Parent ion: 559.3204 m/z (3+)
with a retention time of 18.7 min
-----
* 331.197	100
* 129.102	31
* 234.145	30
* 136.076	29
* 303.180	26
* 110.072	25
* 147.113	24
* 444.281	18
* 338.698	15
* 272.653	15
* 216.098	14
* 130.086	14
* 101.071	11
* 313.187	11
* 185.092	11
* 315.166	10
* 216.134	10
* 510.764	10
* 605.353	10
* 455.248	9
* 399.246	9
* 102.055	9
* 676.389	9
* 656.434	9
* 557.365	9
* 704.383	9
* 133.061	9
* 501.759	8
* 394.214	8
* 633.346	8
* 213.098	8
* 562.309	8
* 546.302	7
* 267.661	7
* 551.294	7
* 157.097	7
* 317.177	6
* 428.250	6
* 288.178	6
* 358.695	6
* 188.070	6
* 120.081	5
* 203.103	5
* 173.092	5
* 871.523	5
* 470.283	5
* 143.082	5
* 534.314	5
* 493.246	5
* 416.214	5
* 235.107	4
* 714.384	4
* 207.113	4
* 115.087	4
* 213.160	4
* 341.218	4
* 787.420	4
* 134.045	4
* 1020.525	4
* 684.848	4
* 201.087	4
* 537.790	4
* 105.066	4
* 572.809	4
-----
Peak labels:
ion	m/z
y1	147.113
y2	234.145
y3	331.197
y4	444.281
y5	557.365
y6	656.434
y8	871.523
b4	399.246
b5	562.309
b6	633.346
b6^2	317.177
b7	704.383
b10	1020.525
b10^2	510.764
y1-18	129.102
y1-17	130.086
y2-18	216.134
y3-18	313.187
y3-18^2	157.097
b5-18^2	272.653
b8-18	787.420
b8-18^2	394.214
b10-18^2	501.759
b11-18^2	551.294
a5	534.314
a6	605.353
a7	676.389
internal AA-28	115.087
internal AA	143.082
internal AT	173.092
internal PS	185.092
internal YA-28	207.113
internal VL	213.160
internal SQ	216.098
internal YA	235.107
internal SQV	315.166
internal QVL	341.218
internal TSQV	416.214
internal SQVL	428.250
imm Q	101.071
imm Y	136.076
Proposed peptides:
* RGGKYAATSQVLLPSK (prob. 99%)
Share of listed intensity explained: 74%
Neutral mass: 1674.939 Da

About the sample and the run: The material is from Homo sapiens. The sample: strain: EBV-transformed B-lymphoblastoid cell line; material: cells; medium: RPMI with 10% fetal calf serum; extract: HLA-DQ bound peptides, anti-DQ affinity purification and acid elution; method: nano-LC C18, Q Exactive data-dependent acquisition, positive mode. Fragmentation method: HCD.